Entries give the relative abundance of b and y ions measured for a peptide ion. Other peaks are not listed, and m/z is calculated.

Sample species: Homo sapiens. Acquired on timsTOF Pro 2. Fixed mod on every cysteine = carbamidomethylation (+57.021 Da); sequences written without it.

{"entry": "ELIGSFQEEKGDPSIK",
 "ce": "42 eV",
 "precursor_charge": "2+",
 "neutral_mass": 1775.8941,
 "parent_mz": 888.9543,
 "mz": [444.282, 616.330, 744.425, 873.468, 904.441, 1130.569, 1277.637, 1333.627],
 "int": [90, 65, 90, 95, 52, 100, 39, 69],
 "label": ["y4", "y6", "y7", "y8", "b8", "y10", "y11", "b12"]}

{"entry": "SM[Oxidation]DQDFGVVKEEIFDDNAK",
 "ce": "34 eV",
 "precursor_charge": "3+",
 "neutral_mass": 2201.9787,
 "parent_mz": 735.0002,
 "mz": [332.193, 350.102, 447.220, 562.258, 593.187, 604.793, 626.779, 654.328, 691.301, 709.315, 732.372, 740.256, 747.843, 805.907, 863.420, 878.890, 951.442, 984.963, 1080.484],
 "int": [91, 64, 34, 61, 81, 50, 71, 100, 95, 73, 78, 85, 67, 90, 92, 61, 46, 63, 42],
 "label": ["y3", "b3", "y4", "b10²⁺", "b5", "y10²⁺", "b11²⁺", "y11²⁺", "b12²⁺", "y6", "y13²⁺", "b6", "b13²⁺", "y14²⁺", "y15²⁺", "b15²⁺", "y8", "y17²⁺", "y9"]}

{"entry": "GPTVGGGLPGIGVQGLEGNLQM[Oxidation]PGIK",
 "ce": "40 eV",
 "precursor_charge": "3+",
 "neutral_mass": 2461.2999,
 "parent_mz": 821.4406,
 "mz": [355.198, 414.271, 526.262, 561.307, 636.834, 639.346, 689.365, 700.864, 750.398, 793.420, 802.449, 863.961, 906.504, 912.488, 916.492, 963.526, 973.514, 1062.594, 1102.556, 1190.653, 1247.674, 1272.662, 1400.720, 1546.822],
 "int": [33, 77, 23, 91, 60, 61, 98, 66, 74, 59, 55, 87, 66, 91, 72, 96, 50, 71, 57, 10, 69, 5, 100, 32],
 "label": ["b4", "y4", "b7", "y5", "y12²⁺", "b8", "y6", "y13²⁺", "y14²⁺", "b10", "y7", "y17²⁺", "b11", "y18²⁺", "y8", "b12", "y9", "b13", "y10", "b14", "b15", "y12", "y13", "b18"]}

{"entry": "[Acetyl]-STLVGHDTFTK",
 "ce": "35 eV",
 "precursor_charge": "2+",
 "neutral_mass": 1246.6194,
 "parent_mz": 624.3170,
 "mz": [344.182, 395.229, 443.250, 496.277, 611.304, 637.330, 748.362, 752.357, 805.384, 853.405, 904.452, 1000.473, 1017.536, 1118.584],
 "int": [41, 23, 46, 29, 55, 12, 50, 17, 100, 31, 32, 33, 20, 12],
 "label": ["b3", "y3", "b4", "y4", "y5", "b6", "y6", "b7", "y7", "b8", "y8", "b9", "y9", "y10"]}

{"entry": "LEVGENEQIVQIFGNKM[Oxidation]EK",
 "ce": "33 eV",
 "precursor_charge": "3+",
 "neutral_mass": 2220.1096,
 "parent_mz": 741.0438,
 "mz": [243.134, 551.286, 642.309, 665.329, 725.890, 790.411, 899.411, 899.970, 911.954, 940.465, 973.488, 982.503, 989.999, 1038.009, 1054.520, 1209.630],
 "int": [46, 47, 47, 74, 58, 59, 48, 49, 72, 100, 61, 42, 54, 61, 82, 72],
 "label": ["b2", "y4", "b6", "y5", "y12²⁺", "y13²⁺", "b8", "b16²⁺", "y15²⁺", "y16²⁺", "b17²⁺", "y8", "y17²⁺", "b18²⁺", "y18²⁺", "y10"]}